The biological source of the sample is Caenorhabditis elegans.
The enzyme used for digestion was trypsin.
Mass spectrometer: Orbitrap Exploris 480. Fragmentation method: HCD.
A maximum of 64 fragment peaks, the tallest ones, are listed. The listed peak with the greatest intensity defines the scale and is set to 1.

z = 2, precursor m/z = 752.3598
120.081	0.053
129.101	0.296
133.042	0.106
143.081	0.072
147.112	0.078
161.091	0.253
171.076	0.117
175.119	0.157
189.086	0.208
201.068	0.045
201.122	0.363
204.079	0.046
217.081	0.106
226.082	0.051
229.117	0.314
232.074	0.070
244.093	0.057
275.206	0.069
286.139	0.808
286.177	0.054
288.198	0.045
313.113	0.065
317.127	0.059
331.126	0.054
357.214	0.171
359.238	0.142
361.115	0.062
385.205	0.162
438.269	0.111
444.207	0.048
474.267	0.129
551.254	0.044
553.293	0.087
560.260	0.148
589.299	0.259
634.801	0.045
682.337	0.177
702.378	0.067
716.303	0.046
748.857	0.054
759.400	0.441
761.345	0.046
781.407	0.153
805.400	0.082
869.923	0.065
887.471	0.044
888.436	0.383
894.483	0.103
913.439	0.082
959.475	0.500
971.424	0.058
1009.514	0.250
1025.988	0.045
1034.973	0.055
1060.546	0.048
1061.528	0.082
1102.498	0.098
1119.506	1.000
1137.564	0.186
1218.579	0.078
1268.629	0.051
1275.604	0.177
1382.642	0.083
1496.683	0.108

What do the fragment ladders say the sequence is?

The precursor's neutral mass is 1502.705 Da, given m/z 752.3598 and charge 2+.

Reading the y ions from the C-terminus, with water plus a proton (19.018) as the start:
y1 175.119: +156.101 = R
y2 288.198: +113.079 = L/I
y3 359.238: +71.040 = A
y4 474.267: +115.029 = D
y5 589.299: +115.032 = D
y6 702.378: +113.079 = L/I
y7 759.400: +57.022 = G
y8 888.436: +129.036 = E
y9 959.475: +71.039 = A
y10 1119.506: +160.031 = C(+57.02)
y11 1218.579: +99.073 = V
y12 1275.604: +57.025 = G
End of the y ladder to MH+: 228.11 = a gap that fits D + L/I, or E + V, or M + P (order open)

b ions: N-terminus first, starting mass one proton (1.007):
b2 229.117: +228.110 = a gap that fits D + L/I, or E + V, or M + P (order open)
b3 286.139: +57.022 = G
b4 385.205: +99.066 = V

Partial sequence: [228.110]GVC(+57.02)AEGLDDALR. I and L are not distinguished.

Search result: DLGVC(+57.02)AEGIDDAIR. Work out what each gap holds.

228.110: DL, 228.111 by calculation
The whole peptide comes to 1502.704 Da, against 1502.705 measured.

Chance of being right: 99%
Identified fragments: imm C(cam) at 133.042; y1 at 175.119; a2 at 201.122; int C(+57.02)A-CO at 204.079; b2 at 229.117; int C(+57.02)A at 232.074; b3 at 286.139; y2 at 288.198; int GVC(+57.02) at 317.127; a4 at 357.214; y3 at 359.238; int C(+57.02)AE at 361.115; b4 at 385.205; y4 at 474.267; y10-H2O 2+ at 551.254; y10 2+ at 560.260; y5 at 589.299; y6 at 702.378; y7 at 759.400; y8 at 888.436; y9 at 959.475; y10-NH3 at 1102.498; y10 at 1119.506; y11 at 1218.579; y12 at 1275.604